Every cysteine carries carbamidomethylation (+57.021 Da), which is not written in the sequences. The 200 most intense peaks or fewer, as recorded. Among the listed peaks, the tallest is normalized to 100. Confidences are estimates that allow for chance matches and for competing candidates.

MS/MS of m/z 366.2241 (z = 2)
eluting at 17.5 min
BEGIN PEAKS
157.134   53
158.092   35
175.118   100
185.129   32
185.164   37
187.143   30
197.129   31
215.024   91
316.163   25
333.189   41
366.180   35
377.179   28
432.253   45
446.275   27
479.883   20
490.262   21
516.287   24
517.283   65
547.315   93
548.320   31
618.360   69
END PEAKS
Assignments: 175.118 y_1 +R; 333.189 y_3 +SA; 446.275 y_4 +L; 547.315 y_5 +T; 618.360 y_6 +A; 185.129 b_2 +IA; 158.092 y_1-NH3; 316.163 y_3-NH3; 157.134 a_2; 548.320 y_5 isotope
Sequence: IATLSAR
Estimated probability: 99%
Not ruled out: none found
Calculated monoisotopic mass: 730.4337 Da | Mass error: -0.1 ppm | Bonds covered: 5 of 6 | Organism: Mycobacterium tuberculosis | Neutral mass: 730.434 Da | Residues whose order the peaks leave open: S5-A6

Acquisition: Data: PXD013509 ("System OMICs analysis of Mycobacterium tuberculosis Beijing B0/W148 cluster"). Taxonomy: Mycobacterium tuberculosis. The sample: material: cells; medium: Middlebrook 7H9 with OADC; extract: whole-cell lysate, in-gel trypsin digest. The sample was digested using trypsin. Measurements were performed with Q Exactive as the instrument.